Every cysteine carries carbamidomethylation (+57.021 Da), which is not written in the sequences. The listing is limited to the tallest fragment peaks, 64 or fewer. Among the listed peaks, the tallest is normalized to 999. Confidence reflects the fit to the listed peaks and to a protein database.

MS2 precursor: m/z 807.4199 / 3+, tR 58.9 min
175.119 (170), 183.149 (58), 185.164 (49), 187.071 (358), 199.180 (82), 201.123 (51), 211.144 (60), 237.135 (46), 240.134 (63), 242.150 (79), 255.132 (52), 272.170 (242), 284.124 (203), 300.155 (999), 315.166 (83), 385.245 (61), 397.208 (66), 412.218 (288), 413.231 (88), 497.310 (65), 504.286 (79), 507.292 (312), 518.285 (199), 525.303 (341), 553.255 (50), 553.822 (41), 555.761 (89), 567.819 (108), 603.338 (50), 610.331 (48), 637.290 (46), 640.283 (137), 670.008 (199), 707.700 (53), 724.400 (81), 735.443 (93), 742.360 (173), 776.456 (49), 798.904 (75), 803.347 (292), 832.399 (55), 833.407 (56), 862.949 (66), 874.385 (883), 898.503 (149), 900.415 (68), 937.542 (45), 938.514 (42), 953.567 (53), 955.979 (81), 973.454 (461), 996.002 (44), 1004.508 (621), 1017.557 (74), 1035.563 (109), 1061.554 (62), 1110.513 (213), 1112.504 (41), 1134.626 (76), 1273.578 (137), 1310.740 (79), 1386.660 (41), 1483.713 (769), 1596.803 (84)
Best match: GEILPGEKLPIYHVAYSACFR
Probability correct: 99%
Could also be: none close
Modifications: only the fixed ones
Elemental formula: C112H170N28O30S
Matched intensity: 73%
Cleavages seen: 16 of 20
Measured neutral mass: 2419.238 Da
Order not fixed by the main ion series: G1-E2, G6-E7, A18-F20
Assigned peaks:
ion	m/z
y1	175.119
LP-CO internal	183.149
b2	187.071
LP internal	211.144
HV internal	237.135
PGE internal	284.124
b3	300.155
GEK internal	315.166
LPGE internal	397.208
PGEK internal	412.218
PGEKL internal	525.303
y4	553.255
y9^2+	555.761
PIYHV internal	610.331
y10^2+	637.290
y5	640.283
y18^3+	707.700
b13^2+	724.400
y12^2+	742.360
y13^2+	798.904
y6	803.347
y14^2+	862.949
y7	874.385
b9	937.542
y16^2+	955.979
y8	973.454
y17-NH3^2+	996.002
y17^2+	1004.508
b10-NH3	1017.557
y9	1110.513
y10	1273.578
b12	1310.740
y11	1386.660
y12	1483.713
y13	1596.803

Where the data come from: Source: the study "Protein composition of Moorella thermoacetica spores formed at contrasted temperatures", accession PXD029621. The sample comes from Moorella thermoacetica ATCC 39073. The protease used was trypsin. Instrument = Exactive Plus; fragmentation = HCD.